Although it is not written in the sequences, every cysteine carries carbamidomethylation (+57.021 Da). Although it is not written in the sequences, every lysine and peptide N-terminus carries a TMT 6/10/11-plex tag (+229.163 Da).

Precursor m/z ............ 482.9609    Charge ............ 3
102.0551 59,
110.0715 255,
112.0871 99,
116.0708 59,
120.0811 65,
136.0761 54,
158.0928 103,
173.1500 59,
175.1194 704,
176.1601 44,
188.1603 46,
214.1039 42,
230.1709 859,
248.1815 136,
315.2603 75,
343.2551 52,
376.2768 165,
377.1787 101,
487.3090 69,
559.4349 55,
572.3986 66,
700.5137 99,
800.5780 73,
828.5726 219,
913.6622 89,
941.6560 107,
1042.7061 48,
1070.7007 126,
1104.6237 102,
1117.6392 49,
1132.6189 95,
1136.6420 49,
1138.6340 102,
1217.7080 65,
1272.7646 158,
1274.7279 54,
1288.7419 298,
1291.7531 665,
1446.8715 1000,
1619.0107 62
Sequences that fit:
* IKQIESDR, 99%
Theoretical neutral mass: 1445.8608 Da | Share of listed intensity explained: 61% | Bond coverage: 6 of 7 | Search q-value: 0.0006 | Protein match: Borealin (CDCA8, Q53HL2) | Position in protein: 36-43 | Protein's organism: Homo sapiens | Observed mass: 1445.861 Da | Residues the ladder does not order: S6-D7
Identified fragments: 102.0551 is imm E, 112.0871 is imm R-NH3, 158.0928 is y1-NH3, 175.1194 is y1, 230.1709 is intact tag, 315.2603 is a1, 343.2551 is b1, 377.1787 is y3, 700.5137 is b2, 800.5780 is a3, 828.5726 is b3, 913.6622 is a4, 941.6560 is b4, 1042.7061 is a5, 1070.7007 is b5, 1104.6237 is y7, 1272.7646 is b7, 1446.8715 is precursor

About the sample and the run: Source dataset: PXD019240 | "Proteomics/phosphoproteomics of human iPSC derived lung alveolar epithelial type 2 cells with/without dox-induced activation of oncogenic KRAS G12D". Taxonomy: Homo sapiens. The proteins underwent trypsin digestion. These spectra were measured on Q Exactive HF-X. Note that fragments of known charge are reported as if singly charged.